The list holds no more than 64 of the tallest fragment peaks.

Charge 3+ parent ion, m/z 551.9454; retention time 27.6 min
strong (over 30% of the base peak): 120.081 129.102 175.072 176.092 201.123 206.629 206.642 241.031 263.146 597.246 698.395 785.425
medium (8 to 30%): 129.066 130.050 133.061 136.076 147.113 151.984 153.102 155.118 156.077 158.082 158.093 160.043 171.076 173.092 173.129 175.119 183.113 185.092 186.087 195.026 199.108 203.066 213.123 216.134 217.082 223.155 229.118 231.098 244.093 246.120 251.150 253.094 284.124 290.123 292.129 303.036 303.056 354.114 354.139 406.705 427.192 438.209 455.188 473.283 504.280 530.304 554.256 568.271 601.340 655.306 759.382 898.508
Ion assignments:
ion	m/z
y1	175.119
y4	473.283
y5	530.304
y6	601.340
y7	698.395
y8	785.425
y9	898.508
b2	203.066
y1-NH3	158.093
b3-H2O	284.124
a2	175.072
internal-TDH	354.139
internal-TTDH	455.188
Possible sequences: {"DSVTTDHISPAGNIAR": "secure, 99%"}
Theoretical neutral mass: 1652.8118 Da | Bond coverage: 8 of 15 | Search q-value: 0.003 | Organism: Homo sapiens | Observed mass: 1652.814 Da | Residues the ladder does not order: D1-S2, V3-H7, N13-A15

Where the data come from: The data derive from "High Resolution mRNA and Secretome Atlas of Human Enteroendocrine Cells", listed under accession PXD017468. Sample organism: Homo sapiens. Conditioned medium collected 24 h after 10 µM forskolin stimulation; 10 kDa filtrate peptides desalted by C18 and SCX STAGE tips; nano-LC on Poroshell C18 (95 min gradient), Orbitrap HF-X, data-dependent top-15 HCD. Conditions of this sample: material: organoid conditioned medium; treatment: forskolin; dose: 10 µM; time: 24 h secretion after 5 days differentiation; extract: 10 kDa filtrate, endogenous peptides. The digest was prepared with trypsin. The fragmentation method was HCD.